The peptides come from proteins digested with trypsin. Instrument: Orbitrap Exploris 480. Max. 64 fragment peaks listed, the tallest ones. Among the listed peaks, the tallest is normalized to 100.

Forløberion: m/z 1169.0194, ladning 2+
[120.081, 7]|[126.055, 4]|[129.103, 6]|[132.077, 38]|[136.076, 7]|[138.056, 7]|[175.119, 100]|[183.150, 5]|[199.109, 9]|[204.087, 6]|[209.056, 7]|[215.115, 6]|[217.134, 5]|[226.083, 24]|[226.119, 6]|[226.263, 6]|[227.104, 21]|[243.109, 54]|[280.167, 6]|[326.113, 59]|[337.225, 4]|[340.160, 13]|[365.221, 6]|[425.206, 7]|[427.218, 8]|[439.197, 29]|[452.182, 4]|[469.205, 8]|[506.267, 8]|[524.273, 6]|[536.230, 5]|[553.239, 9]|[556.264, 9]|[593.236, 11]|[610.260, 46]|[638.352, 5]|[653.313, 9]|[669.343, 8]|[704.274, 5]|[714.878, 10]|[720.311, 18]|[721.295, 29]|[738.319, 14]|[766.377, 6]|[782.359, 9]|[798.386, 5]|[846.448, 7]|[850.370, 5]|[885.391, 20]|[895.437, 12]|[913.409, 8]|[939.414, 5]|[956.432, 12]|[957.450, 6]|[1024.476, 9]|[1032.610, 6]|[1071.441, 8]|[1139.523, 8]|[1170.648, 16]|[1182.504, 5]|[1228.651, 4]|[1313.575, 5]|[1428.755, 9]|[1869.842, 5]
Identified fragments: 175.119 (y1 +R), 326.113 (y2 +C(triox)), 439.197 (y3 +L), 553.239 (y4 +N), 610.260 (y5 +G), 738.319 (y6 +Q), 885.391 (y7 +F), 956.432 (y8 +A), 1071.441 (y9 +D), 1313.575 (y11 +IE), 243.109 (b2 +NQ), 340.160 (b3 +P), 469.205 (b4 +E), 766.377 (b7 +PTV), 1024.476 (b9 +EE), 593.236 (y5-NH3), 721.295 (y6-NH3), 939.414 (y8-NH3), 1182.504 (y10-H2O), 226.083 (b2-NH3), 452.182 (b4-NH3), 215.115 (a2), 199.109 (int PT), 226.119 (int QP), 227.104 (int PE), 425.206 (int PEPT), 427.218 (int EPTV), 524.273 (int PEPTV), 556.264 (int PTVEE), 653.313 (int PEPTVE), 669.343 (int PTVEEI), 120.081 (Imm-F)
Top hit: NQPEPTVEEIEDAFQGNLC(triox)R
Estimated probability: 0.90
Other possibilities: nothing close
Mods: trioxidation on C19; Formula: C96H149N27O39S; Calculated mass: 2336.0227 Da; Cleavages seen: 14 of 19; Precursor neutral mass: 2336.024 Da; Residues whose order the peaks leave open: N1-Q2, P5-V7, I10-E11